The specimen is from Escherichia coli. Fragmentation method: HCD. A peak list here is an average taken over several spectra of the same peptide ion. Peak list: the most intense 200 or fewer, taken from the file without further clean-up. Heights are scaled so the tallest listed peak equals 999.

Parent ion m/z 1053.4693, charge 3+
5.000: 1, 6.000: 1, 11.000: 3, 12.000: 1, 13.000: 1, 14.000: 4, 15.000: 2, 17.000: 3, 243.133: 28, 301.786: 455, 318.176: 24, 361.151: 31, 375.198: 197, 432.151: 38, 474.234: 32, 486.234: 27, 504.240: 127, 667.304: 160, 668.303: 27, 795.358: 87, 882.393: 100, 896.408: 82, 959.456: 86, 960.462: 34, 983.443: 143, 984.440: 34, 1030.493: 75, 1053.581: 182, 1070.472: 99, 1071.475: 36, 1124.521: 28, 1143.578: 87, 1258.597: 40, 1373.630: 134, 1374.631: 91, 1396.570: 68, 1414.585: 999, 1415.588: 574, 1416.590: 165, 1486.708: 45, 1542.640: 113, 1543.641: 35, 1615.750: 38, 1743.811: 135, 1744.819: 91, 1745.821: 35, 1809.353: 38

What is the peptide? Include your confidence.
FGSSISGSHVAIDDIEGAW(+44.99)NSSTQYEGGNK [99%]

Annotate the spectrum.
mz,ion
318.176,y3 +GNK
375.198,y4 +G
504.240,y5 +E
667.304,y6 +Y
795.358,y7 +Q
896.408,y8 +T
983.443,y9 +S
1070.472,y10 +S
959.456,b10
1030.493,b11 +A
1143.578,b12 +I
1258.597,b13 +D
1373.630,b14 +D
1486.708,b15 +I
1615.750,b16 +E
1743.811,b18 +GA
486.234,y5-H2O
361.151,b4-H2O
474.234,b5-H2O
243.133,int IE
668.303,y6 isotope
960.462,b10 isotope
984.440,y9 isotope
1071.475,y10 isotope
1374.631,b14 isotope
1744.819,b18 isotope
1745.821,b18 2nd isotope

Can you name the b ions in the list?
b10, b11, b12, b13, b14, b15, b16 and b18.

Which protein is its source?
Glutamine synthetase (glnA, P0A9C5), residues 141 to 170.

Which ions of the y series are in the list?
y3, y4, y5, y6, y7, y8, y9 and y10.